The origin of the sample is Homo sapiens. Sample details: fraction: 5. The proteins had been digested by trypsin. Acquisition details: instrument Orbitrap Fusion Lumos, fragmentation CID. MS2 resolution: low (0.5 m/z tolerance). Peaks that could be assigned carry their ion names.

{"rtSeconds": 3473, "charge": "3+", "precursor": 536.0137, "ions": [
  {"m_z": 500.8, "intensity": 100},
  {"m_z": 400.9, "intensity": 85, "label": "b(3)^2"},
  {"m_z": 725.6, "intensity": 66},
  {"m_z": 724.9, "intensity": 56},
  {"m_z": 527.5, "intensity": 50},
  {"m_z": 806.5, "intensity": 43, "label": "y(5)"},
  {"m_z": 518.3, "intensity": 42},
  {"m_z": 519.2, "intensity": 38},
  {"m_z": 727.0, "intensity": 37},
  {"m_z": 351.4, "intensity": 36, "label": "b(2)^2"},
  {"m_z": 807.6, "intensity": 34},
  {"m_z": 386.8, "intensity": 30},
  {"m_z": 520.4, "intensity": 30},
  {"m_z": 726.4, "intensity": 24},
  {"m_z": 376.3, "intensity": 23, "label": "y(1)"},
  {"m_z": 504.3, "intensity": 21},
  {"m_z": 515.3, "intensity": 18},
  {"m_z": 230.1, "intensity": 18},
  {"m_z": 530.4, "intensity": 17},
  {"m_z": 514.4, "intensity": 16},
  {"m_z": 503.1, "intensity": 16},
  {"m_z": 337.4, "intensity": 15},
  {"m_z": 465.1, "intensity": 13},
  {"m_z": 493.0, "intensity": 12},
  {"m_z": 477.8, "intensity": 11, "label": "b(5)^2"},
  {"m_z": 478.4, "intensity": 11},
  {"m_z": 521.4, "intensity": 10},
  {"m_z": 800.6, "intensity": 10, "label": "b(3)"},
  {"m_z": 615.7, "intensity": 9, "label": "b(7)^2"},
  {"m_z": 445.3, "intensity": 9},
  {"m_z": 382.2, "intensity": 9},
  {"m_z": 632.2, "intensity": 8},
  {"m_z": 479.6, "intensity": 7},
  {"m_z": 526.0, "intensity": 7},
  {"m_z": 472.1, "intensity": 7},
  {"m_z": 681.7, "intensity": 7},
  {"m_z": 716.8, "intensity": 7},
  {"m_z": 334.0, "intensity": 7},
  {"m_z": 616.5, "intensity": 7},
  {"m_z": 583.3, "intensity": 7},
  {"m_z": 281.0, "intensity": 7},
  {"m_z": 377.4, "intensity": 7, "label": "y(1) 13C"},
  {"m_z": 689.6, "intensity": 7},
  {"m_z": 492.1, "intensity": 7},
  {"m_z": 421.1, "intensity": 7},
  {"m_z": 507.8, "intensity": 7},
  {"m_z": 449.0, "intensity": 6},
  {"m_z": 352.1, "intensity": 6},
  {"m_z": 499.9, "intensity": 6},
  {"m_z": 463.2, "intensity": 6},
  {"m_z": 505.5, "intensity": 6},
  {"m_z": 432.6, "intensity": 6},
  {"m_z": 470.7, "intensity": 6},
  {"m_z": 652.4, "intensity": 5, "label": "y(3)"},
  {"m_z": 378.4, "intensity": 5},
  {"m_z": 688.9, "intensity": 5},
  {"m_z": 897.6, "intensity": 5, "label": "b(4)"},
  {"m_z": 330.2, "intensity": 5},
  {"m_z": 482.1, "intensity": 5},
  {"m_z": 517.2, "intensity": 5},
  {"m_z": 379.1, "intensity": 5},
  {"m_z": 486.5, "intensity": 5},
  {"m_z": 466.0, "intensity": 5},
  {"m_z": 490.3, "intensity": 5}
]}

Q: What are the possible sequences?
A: [+229.1629]-NK[+229.1629]VPGLYK[+229.1629], highly likely, 95%

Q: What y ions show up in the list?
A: y1, y3 and y5.

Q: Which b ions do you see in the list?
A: b2, b3, b4, b5 and b7.

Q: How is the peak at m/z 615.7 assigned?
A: The m/z 615.7 peak is b(7)^2, meaning the first 7 residues (NKVPGLY), charge 2+.